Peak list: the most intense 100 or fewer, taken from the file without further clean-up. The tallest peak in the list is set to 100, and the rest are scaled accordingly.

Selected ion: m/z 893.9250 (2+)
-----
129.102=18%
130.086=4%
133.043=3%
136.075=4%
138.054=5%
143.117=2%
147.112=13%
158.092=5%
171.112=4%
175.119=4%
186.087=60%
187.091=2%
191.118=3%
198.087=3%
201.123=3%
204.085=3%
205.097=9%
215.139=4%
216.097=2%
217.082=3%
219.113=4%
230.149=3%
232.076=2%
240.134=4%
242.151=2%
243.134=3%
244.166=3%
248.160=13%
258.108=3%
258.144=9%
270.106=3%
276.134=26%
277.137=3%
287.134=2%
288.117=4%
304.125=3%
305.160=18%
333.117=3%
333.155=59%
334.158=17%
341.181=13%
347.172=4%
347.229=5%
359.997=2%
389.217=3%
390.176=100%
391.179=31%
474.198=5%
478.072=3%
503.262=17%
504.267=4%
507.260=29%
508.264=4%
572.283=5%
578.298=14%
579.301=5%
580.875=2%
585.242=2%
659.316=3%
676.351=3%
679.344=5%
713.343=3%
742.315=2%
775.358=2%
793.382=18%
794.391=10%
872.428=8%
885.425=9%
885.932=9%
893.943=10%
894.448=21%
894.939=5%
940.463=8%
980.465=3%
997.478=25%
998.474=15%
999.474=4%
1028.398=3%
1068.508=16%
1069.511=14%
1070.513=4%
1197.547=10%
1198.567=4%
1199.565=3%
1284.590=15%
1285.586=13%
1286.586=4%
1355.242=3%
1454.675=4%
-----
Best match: (+43.01)-AAFGLSEAGFNTAC(+57.02)VTK [confident]
Chemical formula: C77H119N21O26S | Monoisotopic mass: 1785.8356 Da | Intensity explained: 82% | From protein: Succinate dehydrogenase [ubiquinone] flavoprotein subunit, mitochondrial (SDHA, P31040) | Position in protein: 76-92
Peak annotations: 129.102 [y1-H2O], 130.086 [y1-NH3], 133.043 [imm. C(cam)], 143.117 [internal-GL-CO], 147.112 [y1], 158.092 [a2], 171.112 [internal-GL], 186.087 [b2], 187.091 [b2 13C], 191.118 [internal-AF-CO], 198.087 [internal-NT-H2O], 201.123 [internal-LS], 205.097 [internal-FG], 216.097 [internal-NT], 217.082 [internal-SE], 219.113 [internal-AF], 230.149 [y2-H2O], 232.076 [internal-AC(+57.02)], 240.134 [internal-GLS-H2O], 248.160 [y2], 258.108 [internal-EAG], 258.144 [internal-GLS], 270.106 [internal-SEA-H2O], 276.134 [internal-AFG], 277.137 [internal-AFG 13C], 287.134 [internal-NTA], 288.117 [internal-SEA], 305.160 [a3], 333.155 [b3], 334.158 [b3 13C], 347.229 [y3], 389.217 [internal-AFGL], 390.176 [b4], 391.179 [b4 13C], 503.262 [b5], 504.267 [b5 13C], 507.260 [y4], 508.264 [y4 13C], 572.283 [b6-H2O], 578.298 [y5], 579.301 [y5 13C], 679.344 [y6], 793.382 [y7], 794.391 [y7 13C], 940.463 [y8], 997.478 [y9], 998.474 [y9 13C], 999.474 [y9 13C2], 1068.508 [y10], 1069.511 [y10 13C], 1070.513 [y10 13C2], 1197.547 [y11], 1284.590 [y12], 1285.586 [y12 13C], 1286.586 [y12 13C2], 1454.675 [y14]

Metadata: Organism(s): Homo sapiens. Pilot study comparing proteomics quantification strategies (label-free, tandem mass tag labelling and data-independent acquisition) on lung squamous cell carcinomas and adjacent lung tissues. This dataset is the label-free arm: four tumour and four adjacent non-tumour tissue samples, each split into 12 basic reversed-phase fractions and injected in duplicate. Digestion: trypsin. Fragmentation: HCD.